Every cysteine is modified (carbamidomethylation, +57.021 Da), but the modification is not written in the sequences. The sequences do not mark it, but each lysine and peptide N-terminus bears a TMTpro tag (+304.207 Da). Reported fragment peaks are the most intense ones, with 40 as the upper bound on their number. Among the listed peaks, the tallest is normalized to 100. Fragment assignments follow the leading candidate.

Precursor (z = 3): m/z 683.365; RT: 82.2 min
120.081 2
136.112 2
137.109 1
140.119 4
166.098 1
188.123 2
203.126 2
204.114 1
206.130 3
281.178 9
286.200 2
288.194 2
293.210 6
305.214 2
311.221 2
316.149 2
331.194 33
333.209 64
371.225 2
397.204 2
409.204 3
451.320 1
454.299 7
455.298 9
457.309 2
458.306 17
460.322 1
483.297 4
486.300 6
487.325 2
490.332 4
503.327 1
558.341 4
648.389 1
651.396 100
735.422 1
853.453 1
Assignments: {"451.320": "y1 +K", "648.389": "b3 +ETL", "735.422": "b4 +S", "120.081": "Imm-F", "305.214": "tag ion"}
Putative peptide: ETLSFNEQETNK
Certainty: 90%
Modifications: only the fixed ones
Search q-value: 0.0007
Precursor neutral mass: 2047.073 Da
Order not fixed by the main ion series: E1-L3, F5-N11

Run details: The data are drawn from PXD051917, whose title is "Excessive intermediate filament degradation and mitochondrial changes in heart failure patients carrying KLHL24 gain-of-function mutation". Organism(s): Homo sapiens. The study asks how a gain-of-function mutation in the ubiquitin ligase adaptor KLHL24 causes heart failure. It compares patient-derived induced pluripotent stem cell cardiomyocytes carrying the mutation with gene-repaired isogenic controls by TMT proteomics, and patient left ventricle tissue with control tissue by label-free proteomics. Proteins were digested with trypsin. Spectra were acquired by HCD fragmentation; the instrument was Orbitrap Exploris 480.